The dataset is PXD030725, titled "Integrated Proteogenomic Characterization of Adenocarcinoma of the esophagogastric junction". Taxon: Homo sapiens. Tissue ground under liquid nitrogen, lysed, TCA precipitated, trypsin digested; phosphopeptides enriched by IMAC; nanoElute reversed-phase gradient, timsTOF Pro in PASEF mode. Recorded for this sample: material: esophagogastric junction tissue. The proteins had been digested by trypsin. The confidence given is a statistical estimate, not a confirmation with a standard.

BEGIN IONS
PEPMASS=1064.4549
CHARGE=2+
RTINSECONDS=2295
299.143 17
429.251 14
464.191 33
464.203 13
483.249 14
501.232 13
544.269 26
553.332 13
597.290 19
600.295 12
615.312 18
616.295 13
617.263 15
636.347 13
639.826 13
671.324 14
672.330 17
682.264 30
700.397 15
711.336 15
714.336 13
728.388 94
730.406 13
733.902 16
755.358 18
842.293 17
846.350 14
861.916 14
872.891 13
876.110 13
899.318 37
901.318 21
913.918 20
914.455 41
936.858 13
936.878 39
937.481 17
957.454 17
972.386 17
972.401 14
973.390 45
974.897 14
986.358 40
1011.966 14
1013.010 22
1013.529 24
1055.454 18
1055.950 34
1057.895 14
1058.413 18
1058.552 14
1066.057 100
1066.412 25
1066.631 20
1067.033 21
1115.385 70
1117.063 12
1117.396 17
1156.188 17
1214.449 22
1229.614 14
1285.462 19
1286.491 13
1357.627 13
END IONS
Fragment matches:
* 464.191 = y_3 +C[Carbamidomethyl]ER
* 682.264 = y_5 +AM[Oxidation]
* 842.293 = y_6 +C[Carbamidomethyl]
* 899.318 = y_7 +G
* 986.358 = y_8 +S
* 1115.385 = y_9 +E
* 1214.449 = y_10 +V
* 936.878 = y_18(2+)
* 972.401 = y_19(2+) +A
* 544.269 = b_7
* 615.312 = b_8 +A
* 728.388 = b_9 +L
* 914.455 = b_11 +DA
* 1013.529 = b_12 +V
* 1229.614 = b_14 +ES
* 597.290 = b_8-H2O
* 700.397 = a_9
* 1055.454 = precursor-H2O(2+)
* 1055.950 = precursor-NH3(2+)
Peptide call: ALASGGSALDAVESGC[Carbamidomethyl]AM[Oxidation]C[Carbamidomethyl]ER (99%)
Mods: carbamidomethylation on C16, oxidation on M18 and carbamidomethylation on C19; Precursor error: -3.7 ppm; Intensity explained: 43%; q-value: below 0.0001; Taxon: Homo sapiens; Order taken from the database: A1-L2, S4-S7, D10-A11, A17-M18, C19-R21